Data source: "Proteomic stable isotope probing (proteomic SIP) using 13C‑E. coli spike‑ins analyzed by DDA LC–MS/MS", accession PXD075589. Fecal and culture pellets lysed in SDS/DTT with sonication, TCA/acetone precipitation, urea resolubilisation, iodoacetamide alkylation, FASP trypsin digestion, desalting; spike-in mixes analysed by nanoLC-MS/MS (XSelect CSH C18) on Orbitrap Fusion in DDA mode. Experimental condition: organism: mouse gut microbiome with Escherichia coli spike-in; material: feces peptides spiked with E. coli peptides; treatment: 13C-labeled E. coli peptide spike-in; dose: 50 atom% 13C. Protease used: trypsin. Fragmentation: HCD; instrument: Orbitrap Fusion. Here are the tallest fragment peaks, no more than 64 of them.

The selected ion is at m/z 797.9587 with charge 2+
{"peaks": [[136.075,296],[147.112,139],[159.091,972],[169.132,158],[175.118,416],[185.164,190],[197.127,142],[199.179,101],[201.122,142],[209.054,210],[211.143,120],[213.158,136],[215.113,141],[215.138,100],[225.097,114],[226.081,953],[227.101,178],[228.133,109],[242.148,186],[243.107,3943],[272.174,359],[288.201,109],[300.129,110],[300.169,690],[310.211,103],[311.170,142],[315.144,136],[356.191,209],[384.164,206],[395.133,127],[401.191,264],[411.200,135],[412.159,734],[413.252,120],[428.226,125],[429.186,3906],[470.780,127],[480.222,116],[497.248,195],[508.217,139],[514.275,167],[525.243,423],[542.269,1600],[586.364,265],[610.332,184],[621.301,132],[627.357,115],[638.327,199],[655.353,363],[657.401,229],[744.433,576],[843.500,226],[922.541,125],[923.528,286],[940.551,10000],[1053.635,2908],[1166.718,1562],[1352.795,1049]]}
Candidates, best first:
1. NQWLLPVSAGLQLR	0.99
Modified residues: none
Chemical formula: C73H119N21O19
Calculated monoisotopic mass: 1593.8991 Da
Share of listed intensity explained: 91%
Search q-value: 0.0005
Specificity: one end was not made by the enzyme
Stretches of unproven order: N1-Q2, G10-Q12
Marked peaks:
y9	940.551
b2	243.107
b3	429.186
y10	1053.635
b4	542.269
y11	1166.718
y12	1352.795
W immonium	159.091
b2-NH3	226.081
b3-NH3	412.159
WL internal	300.169
y7	744.433
b4-NH3	525.243
y1	175.118
b5	655.353
WL-CO internal	272.174
y9-NH3	923.528
y5	586.364
a3	401.191
y6	657.401
y8	843.500
b5-NH3	638.327
LQ internal	242.148
a4	514.275
PV-CO internal	169.132
PV internal	197.127
a2	215.113
QW internal	315.144
y9 2+	470.780
y9-H2O	922.541
QWL internal	428.226
y8-H2O 2+	413.252
LP internal	211.143
a5	627.357
b2-H2O	225.097
y2	288.201
LPV internal	310.211